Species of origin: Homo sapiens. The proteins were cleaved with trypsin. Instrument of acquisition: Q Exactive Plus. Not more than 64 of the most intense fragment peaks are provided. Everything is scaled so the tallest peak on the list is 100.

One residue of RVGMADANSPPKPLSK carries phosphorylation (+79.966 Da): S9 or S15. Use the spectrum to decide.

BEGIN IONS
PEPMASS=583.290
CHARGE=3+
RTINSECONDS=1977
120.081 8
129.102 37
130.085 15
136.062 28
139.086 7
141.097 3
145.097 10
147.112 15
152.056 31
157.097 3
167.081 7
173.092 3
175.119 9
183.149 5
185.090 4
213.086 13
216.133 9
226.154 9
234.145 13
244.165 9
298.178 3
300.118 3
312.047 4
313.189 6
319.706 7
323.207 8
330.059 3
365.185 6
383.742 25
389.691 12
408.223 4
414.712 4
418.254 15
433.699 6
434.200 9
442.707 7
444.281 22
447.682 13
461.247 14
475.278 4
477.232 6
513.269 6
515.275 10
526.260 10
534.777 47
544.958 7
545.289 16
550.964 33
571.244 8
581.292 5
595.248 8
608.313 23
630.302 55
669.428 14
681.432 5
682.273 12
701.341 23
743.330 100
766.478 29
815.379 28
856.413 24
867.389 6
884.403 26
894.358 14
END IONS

It is S9, and not S15, that fits y7^2 at 383.742, y4 at 444.281 and y7 at 766.478. Site assignment: S9 (RVGMADANS[+79.9663]PPKPLSK).

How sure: 0.99
Explained peaks:
m/z 120.08: b2-17^2
m/z 129.10: y1-18
m/z 130.09: y1-17
m/z 147.11: y1
m/z 216.13: y2-18
m/z 234.15: y2
m/z 298.18: int PLS
m/z 323.21: int PPK
m/z 383.74: y7^2
m/z 418.25: y8-98^2
m/z 442.71: b9-98^2
m/z 444.28: y4
m/z 475.28: y9-98^2
m/z 515.28: b5
m/z 630.30: b6
m/z 669.43: y6
m/z 701.34: b7
m/z 766.48: y7
m/z 815.38: b8
m/z 884.40: b9-98